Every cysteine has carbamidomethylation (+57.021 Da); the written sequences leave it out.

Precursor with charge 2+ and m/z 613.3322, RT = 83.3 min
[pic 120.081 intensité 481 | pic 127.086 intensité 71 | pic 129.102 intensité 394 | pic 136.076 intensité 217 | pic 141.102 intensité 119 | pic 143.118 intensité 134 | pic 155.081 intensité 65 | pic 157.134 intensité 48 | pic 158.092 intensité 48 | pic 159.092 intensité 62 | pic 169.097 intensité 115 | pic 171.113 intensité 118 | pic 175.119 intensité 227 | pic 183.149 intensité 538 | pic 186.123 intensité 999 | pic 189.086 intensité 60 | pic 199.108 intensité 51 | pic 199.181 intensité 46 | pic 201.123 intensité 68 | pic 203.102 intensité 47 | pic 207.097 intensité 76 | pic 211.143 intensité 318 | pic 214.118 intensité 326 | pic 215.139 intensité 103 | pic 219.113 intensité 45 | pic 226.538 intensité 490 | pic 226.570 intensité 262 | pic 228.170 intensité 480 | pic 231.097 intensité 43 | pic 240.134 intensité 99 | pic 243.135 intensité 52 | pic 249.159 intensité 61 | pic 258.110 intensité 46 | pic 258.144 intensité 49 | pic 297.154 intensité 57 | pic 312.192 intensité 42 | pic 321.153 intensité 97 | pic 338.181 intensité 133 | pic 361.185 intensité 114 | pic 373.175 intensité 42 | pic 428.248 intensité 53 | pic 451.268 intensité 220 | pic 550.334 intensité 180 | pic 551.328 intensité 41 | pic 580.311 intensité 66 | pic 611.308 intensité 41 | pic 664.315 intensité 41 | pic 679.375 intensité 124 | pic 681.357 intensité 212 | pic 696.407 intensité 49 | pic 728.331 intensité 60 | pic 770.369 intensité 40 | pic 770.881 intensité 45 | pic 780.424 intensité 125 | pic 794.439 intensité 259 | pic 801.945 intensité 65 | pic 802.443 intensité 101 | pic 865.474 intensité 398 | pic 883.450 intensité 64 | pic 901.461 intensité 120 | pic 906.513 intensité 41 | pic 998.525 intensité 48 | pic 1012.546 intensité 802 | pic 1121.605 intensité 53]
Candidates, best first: {"NVFALTELYR": 0.99}
Cleavages seen: 8 of 9 | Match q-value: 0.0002 | Source protein: Transcriptional regulator (Ferpe_2047, H9UF01) | Precursor neutral mass: 1224.650 Da
Assigned peaks: 120.081 F immonium | 136.076 Y immonium | 158.092 y1-NH3 | 175.119 y1 | 186.123 a2 | 203.102 internal TE-CO | 214.118 b2 | 215.139 internal LT | 219.113 internal FA | 231.097 internal TE | 243.135 internal EL | 321.153 y2-NH3 | 338.181 y2 | 361.185 b3 | 451.268 y3 | 580.311 y4 | 681.357 y5 | 794.439 y6 | 865.474 y7 | 1012.546 y8

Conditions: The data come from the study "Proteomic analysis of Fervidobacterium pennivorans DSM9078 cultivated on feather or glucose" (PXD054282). Derived from Fervidobacterium pennivorans DSM 9078. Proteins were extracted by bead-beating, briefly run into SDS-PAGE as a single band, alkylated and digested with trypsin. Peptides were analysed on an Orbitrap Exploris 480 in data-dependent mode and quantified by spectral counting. Conditions of this sample: strain: DSM 9078; genome: CP003260. Enzyme used for proteolysis: trypsin. Instrument of acquisition: Orbitrap Exploris 480.